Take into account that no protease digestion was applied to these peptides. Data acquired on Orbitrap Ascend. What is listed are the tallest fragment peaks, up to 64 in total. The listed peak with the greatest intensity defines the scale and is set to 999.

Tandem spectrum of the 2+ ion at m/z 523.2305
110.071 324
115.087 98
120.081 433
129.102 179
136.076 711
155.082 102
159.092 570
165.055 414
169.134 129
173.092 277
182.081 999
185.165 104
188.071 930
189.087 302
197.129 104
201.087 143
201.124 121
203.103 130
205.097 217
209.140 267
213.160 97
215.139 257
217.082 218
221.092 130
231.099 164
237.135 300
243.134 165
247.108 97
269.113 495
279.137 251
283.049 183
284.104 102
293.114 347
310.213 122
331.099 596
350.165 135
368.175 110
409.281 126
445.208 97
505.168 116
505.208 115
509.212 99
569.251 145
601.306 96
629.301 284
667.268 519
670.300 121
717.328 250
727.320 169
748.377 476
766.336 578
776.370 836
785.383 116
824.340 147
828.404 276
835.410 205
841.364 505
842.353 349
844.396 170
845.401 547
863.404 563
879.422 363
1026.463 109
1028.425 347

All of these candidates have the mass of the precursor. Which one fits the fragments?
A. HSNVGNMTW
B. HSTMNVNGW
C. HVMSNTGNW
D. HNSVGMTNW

C. For the b and y ions, the match counts are 2 for A, 3 for B, 7 for C and 3 for D.

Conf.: 99%
Marked peaks:
- 110.071: imm(H)
- 159.092: imm(W)
- 205.097: y1
- 209.140: a2
- 237.135: b2
- 350.165: b3-H2O
- 368.175: b3
- 569.251: b5
- 670.300: b6
- 727.320: b7
- 824.340: b8-NH3
- 841.364: b8